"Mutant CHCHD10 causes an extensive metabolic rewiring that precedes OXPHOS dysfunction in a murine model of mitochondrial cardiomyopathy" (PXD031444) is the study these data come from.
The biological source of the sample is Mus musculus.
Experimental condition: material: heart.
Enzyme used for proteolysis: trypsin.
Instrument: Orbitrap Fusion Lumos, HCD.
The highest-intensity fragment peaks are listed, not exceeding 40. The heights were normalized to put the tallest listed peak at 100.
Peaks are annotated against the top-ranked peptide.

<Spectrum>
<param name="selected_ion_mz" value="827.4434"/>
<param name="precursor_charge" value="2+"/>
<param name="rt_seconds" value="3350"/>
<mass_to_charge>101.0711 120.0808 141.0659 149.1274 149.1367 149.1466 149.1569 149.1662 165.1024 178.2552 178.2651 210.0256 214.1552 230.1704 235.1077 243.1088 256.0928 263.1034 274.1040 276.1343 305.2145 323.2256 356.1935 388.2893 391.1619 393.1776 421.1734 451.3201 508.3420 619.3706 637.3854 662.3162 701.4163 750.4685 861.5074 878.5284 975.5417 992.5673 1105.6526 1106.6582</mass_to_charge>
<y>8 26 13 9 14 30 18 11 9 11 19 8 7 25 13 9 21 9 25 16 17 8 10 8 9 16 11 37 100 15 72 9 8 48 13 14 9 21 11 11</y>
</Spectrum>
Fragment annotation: 508.3420 (y2); 637.3854 (y3); 750.4685 (y4); 451.3201 (y1); 120.0808 (F immonium); 274.1040 (b3); 992.5673 (y6); 256.0928 (b3-H2O); 305.2145 (tag ion); 276.1343 (internal FQ); 393.1776 (a4); 619.3706 (y3-H2O); 878.5284 (y5); 861.5074 (y5-NH3); 235.1077 (internal DF-CO); 141.0659 (b2-H2O); 1106.6582 (y7 M+1); 1105.6526 (y7); 421.1734 (b4); 356.1935 (internal QLN); 243.1088 (internal NQ); 662.3162 (b6); 975.5417 (y6-NH3); 263.1034 (internal DF); 391.1619 (internal DFQ); 101.0711 (Q immonium)
Top candidate: GTDFQLNQLEGK[TMTpro] [99%]
Precursor mass error: +1.7 ppm
Bond coverage: 9 of 11
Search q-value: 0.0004